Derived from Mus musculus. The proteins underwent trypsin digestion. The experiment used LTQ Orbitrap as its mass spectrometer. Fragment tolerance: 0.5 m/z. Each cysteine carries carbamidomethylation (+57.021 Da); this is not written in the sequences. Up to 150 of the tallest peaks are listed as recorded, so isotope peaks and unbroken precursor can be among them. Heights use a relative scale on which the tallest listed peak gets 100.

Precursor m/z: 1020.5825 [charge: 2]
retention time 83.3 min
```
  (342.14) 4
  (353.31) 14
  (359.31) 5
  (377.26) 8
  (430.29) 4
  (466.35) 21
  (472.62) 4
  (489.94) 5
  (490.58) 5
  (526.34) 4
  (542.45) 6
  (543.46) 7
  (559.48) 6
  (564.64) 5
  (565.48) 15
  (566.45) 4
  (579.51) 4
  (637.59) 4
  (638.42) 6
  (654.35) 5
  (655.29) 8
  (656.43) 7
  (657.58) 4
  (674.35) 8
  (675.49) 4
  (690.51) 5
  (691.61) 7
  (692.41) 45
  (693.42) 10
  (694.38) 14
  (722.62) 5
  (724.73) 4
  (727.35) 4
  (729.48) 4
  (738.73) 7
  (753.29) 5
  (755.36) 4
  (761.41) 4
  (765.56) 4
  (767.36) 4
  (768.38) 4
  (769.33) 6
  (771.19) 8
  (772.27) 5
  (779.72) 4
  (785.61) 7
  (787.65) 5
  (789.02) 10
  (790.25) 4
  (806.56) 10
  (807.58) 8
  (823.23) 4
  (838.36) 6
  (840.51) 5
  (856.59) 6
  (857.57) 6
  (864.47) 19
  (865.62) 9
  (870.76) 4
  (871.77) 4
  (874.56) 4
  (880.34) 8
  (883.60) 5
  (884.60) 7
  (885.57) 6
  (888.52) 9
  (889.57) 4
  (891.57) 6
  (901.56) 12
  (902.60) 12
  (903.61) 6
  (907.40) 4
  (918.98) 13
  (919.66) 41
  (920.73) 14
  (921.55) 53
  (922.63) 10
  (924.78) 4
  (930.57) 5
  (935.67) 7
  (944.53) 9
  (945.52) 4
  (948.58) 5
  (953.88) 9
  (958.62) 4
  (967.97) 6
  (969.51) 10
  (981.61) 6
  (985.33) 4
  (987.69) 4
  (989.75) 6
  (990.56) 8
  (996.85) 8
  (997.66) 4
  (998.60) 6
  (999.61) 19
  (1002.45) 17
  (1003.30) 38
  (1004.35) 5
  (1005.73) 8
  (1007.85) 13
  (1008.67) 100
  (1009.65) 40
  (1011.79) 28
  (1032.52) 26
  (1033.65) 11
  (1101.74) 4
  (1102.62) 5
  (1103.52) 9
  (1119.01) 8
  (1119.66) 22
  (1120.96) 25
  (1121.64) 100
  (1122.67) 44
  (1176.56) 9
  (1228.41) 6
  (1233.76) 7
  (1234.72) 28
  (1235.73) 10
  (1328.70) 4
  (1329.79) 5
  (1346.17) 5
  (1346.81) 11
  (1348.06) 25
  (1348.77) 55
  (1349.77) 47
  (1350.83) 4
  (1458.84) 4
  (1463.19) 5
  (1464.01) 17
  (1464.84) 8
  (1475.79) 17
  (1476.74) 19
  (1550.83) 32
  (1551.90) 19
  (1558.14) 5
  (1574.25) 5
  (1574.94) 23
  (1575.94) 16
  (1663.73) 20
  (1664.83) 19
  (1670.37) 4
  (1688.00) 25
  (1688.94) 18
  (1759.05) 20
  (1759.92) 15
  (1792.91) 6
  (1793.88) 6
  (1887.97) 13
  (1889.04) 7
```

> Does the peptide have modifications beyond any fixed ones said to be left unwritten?
Yes. What should be reported: a heavy SILAC label on K1 and a heavy SILAC label on K19.

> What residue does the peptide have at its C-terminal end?
The residue is lysine (K).

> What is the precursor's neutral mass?
By the relation M = (m/z − 1.00728) × 2, M is 2039.150 Da.

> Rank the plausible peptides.
K[Label:13C(6)]LELSDNIISGGLEVLAEK[Label:13C(6)] (prob. 0.99)

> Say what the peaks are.
1008.67 y10
1121.64 y11
1348.77 y13
921.55 y9
1349.77 y13 M+1
692.41 b6
1122.67 y11 M+1
919.66 b8
1009.65 y10 M+1
1550.83 y15
1011.79 precursor-H2O^2
1234.72 y12
1032.52 b9
1688.00 b16
1574.94 b15
1119.66 b10
466.35 y4
1759.05 b17
1551.90 y15 M+1
864.47 y8
1476.74 b14 M+1
1688.94 b16 M+1
1475.79 b14
1575.94 b15 M+1
565.48 y5
1759.92 b17 M+1
920.73 b8 M+1
353.31 y3
694.38 y6
1887.97 b18
902.60 b8-NH3
901.56 b8-H2O
1346.81 b13
1033.65 b9 M+1
922.63 y9 M+1
1235.73 y12 M+1
806.56 b7
693.42 b6 M+1
953.88 y18^2
1176.56 b11
865.62 y8 M+1
944.53 b18^2 or y18-H2O^2
674.35 b6-H2O
990.56 y10-H2O
377.26 b3
1233.76 b12
891.57 a8
1792.91 y17
1793.88 y17 M+1
1102.62 b10-NH3
359.31 b3-H2O
1329.79 b13-NH3
1101.74 b10-H2O
1328.70 b13-H2O
566.45 y5 M+1
1458.84 b14-NH3

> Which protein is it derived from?
Acidic leucine-rich nuclear phosphoprotein 32 family member E (Anp32e, P97822), residues 68 to 86.

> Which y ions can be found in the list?
y3, y4, y5, y6, y8, y9, y10, y11, y12, y13, y15, y17 and y18.